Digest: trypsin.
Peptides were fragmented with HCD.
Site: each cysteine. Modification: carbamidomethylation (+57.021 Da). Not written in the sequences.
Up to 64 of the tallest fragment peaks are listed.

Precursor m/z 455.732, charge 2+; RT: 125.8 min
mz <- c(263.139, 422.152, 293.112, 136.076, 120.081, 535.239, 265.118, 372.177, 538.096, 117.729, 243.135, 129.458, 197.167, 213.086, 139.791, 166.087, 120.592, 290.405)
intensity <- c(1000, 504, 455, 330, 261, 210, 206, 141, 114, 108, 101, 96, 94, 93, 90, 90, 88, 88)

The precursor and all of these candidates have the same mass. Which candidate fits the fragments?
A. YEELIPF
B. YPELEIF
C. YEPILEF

Answer: A
The b and y ion matches total 5 for A, 1 for B and 2 for C.

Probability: 0.98
Interpreted peaks: 120.081 = immonium F | 136.076 = immonium Y | 166.087 = y1 | 243.135 = int. EL | 263.139 = y2 | 265.118 = a2 | 293.112 = b2 | 372.177 = int. EEL | 422.152 = b3 | 535.239 = b4